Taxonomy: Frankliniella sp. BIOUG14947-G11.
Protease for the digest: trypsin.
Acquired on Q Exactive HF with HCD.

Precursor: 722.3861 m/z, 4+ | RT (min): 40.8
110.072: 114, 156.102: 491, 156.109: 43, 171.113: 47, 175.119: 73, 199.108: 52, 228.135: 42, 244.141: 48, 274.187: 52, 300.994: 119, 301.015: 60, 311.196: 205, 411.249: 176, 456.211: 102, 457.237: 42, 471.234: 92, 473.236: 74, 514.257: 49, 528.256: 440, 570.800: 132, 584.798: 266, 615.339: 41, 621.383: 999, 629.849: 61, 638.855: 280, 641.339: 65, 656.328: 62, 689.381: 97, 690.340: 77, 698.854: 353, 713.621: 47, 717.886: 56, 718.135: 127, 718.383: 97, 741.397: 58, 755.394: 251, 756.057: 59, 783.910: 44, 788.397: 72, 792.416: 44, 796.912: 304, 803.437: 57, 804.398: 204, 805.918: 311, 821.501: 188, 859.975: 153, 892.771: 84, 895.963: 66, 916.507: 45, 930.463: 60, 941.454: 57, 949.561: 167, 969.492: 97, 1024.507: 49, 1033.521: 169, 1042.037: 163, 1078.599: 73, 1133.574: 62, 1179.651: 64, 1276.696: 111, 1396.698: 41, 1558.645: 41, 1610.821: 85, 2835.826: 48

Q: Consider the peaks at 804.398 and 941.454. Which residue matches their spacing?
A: Delta = 137.056; match: histidine (H) (residue mass 137.059).

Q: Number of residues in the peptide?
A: It has 24 residues.

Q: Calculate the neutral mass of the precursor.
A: 2885.515 Da. Working: subtract the proton mass 1.00728 from the m/z, then multiply by 4.

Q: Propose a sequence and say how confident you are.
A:
1) SRPYTAQHNILDLTPTEQK[Lactyl]PIHVR 0.90

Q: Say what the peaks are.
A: y1 +R at 175.119, y2 +V at 274.187, y3 +H at 411.249, y5 +PI at 621.383, y5++ at 311.196, y6 +K[Lactyl] at 821.501, y7 +Q at 949.561, y8 +E at 1078.599, y9 +T at 1179.651, y10 +P at 1276.696, y10++ at 638.855, y11++ +T at 689.381, y13++ +DL at 803.437, y14++ +L at 859.975, y15++ +I at 916.507, b2 +SR at 244.141, b7 at 804.398, b8 +H at 941.454, b8++ at 471.234, b9++ +N at 528.256, b10++ +I at 584.798, b11++ +L at 641.339, b12 +D at 1396.698, b12++ at 698.854, b13++ +L at 755.394, b14 +T at 1610.821, b14++ at 805.918, b17++ +PTE at 969.492, b18++ +Q at 1033.521, b19++ +K[Lactyl] at 1133.574, b19+++ at 756.057, b20+++ +P at 788.397, y10-H2O++ at 629.849, b12-NH3++ at 690.340, b14-H2O++ at 796.912, b16-H2O++ at 895.963, b18-H2O++ at 1024.507, parent-H2O++++ at 717.886, parent-NH3++++ at 718.135, internal-TP-CO at 171.113, internal-TP at 199.108, internal-NI at 228.135, internal-PTEQ at 456.211, internal-PTEQK[Lactyl] at 656.328, imm. H at 110.072, parent-NH3++++ 13C at 718.383

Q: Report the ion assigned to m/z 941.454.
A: The peak at m/z 941.454 is the ion b8, which here means the first 8 residues (SRPYTAQH), charge 1+.

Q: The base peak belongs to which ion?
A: The peak at m/z 621.383 is the ion y5, which here means the last 5 residues (PIHVR), charge 1+.

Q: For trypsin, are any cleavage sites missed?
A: Missed cleavages: none.

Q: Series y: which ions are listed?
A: y1, y2, y3, y5, y6, y7, y8, y9, y10, y11, y13, y14 and y15.